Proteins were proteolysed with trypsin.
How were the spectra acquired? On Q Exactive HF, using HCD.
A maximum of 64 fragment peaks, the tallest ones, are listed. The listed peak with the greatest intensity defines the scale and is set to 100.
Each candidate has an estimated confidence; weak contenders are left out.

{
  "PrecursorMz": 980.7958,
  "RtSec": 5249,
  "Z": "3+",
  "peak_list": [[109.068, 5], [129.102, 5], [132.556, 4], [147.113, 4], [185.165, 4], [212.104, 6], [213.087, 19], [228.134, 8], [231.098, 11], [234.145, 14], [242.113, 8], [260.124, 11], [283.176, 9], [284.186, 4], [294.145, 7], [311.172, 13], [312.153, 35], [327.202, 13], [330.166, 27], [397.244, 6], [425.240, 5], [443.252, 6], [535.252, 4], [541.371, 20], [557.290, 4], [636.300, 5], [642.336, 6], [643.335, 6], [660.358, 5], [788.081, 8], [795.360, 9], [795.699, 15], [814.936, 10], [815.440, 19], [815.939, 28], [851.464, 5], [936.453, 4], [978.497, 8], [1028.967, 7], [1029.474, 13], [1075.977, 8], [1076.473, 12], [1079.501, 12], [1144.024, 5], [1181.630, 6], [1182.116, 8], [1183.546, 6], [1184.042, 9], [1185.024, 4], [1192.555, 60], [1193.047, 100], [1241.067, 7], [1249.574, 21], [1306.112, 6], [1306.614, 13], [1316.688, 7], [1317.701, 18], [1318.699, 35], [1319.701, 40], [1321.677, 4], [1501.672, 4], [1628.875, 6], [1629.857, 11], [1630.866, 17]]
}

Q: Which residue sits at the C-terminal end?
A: Lysine, i.e. K.

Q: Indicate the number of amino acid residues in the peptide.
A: It has 25 residues.

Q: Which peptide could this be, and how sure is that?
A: ETVINPETGEQIQSWYRSGETWDSK (almost certain, 99%)

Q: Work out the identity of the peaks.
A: 147.113 y1; 234.145 y2; 535.252 y4; 636.300 y5; 1501.672 y12; 1028.967 y17++; 1079.501 y18++; 1144.024 y19++; 1192.555 y20++; 1249.574 y21++; 1306.112 y22++; 231.098 b2; 330.166 b3; 443.252 b4; 557.290 b5; 129.102 y1-H2O; 1183.546 y20-H2O++; 1184.042 y20-NH3++; 1241.067 y21-NH3++; 213.087 b2-H2O; 312.153 b3-H2O; 425.240 b4-H2O; 327.202 internal VIN; 1029.474 y17++ 13C; 1193.047 y20++ 13C; 1306.614 y22++ 13C

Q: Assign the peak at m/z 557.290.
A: The peak at m/z 557.290 is the ion b5, which here means the first 5 residues (ETVIN), charge 1+.

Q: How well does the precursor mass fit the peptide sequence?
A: Calculation gives m/z 980.7931, hence an error of +2.8 ppm.

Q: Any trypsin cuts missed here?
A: 1 in total, after R17.

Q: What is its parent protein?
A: Dipeptidyl peptidase 3 (Dpp3, Q99KK7), residues 474 to 498.